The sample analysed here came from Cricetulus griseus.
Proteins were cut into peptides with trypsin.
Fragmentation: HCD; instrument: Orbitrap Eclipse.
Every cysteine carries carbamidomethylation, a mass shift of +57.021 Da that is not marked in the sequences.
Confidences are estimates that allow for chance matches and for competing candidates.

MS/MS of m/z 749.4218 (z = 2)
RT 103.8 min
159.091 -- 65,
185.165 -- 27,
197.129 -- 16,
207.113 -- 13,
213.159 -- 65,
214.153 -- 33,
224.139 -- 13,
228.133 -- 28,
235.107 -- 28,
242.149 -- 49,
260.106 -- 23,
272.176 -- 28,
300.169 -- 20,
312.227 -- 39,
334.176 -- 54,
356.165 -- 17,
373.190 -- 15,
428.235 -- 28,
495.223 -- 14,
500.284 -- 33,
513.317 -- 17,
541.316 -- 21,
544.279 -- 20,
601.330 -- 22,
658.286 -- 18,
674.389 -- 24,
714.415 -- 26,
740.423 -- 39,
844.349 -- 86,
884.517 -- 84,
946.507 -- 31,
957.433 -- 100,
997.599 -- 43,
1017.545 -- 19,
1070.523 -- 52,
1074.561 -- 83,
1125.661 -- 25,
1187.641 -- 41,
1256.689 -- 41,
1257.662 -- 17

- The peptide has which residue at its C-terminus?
  Arginine, R.

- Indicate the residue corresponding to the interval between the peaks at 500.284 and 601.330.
  The spacing of 101.046 matches threonine (T), whose residue mass is 101.048.

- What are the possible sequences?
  {"QLMQLGLLTPVER": "99%"}

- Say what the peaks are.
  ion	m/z
a2	214.153
b2-H2O	224.139
b2	242.149
b3-NH3	356.165
b3	373.190
y4	500.284
y5	601.330
y6	714.415
precursor-H2O²⁺	740.423
y8	884.517
y9	997.599
y10	1125.661
y11	1256.689
Looks chimeric with: GALWILGEYCSTK [z=2] - y4 495.223, b5 541.316, y5 658.286, y7 844.349, y8 957.433, y9 1070.523